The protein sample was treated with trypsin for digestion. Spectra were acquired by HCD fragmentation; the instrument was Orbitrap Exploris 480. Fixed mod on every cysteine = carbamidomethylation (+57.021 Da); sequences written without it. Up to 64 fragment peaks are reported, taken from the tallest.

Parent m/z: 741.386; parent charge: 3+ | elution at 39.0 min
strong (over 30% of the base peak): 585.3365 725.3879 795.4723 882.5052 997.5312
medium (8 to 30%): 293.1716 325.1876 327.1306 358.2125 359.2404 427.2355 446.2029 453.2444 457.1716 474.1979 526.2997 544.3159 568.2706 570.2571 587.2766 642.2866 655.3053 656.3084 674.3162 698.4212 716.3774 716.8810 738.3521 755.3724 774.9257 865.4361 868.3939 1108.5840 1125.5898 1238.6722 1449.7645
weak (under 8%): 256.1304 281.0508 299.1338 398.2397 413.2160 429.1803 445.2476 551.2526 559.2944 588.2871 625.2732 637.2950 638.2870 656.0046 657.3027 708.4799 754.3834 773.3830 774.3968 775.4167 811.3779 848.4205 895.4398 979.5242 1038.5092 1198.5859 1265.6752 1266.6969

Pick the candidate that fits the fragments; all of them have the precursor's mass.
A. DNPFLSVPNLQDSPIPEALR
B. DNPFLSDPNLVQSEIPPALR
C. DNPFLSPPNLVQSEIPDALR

Answer: A
Looking at matched b and y ions, we get 18 for A, 9 for B and 6 for C.

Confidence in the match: very high, 99%
Annotation:
585.3365  y5
795.4723  y7
997.5312  y9
725.3879  y13++
882.5052  y8
474.1979  b4
568.2706  PNLQD internal
1125.5898  y10
755.3724  b7-H2O
293.1716  y5++
325.1876  PNL internal
453.2444  PNLQ internal
587.2766  b5
656.3084  b6-H2O
358.2125  PFL internal
446.2029  a4
716.8810  y13-NH3++
1449.7645  y13
774.9257  y14++
655.3053  PNLQDS internal
716.3774  y13-H2O++
570.2571  b5-NH3
698.4212  y6
327.1306  b3
544.3159  PFLSV internal
457.1716  b4-NH3
674.3162  b6
359.2404  y3
1238.6722  y11
979.5242  y9-H2O
773.3830  b7
445.2476  PFLS internal
299.1338  a3
398.2397  y7++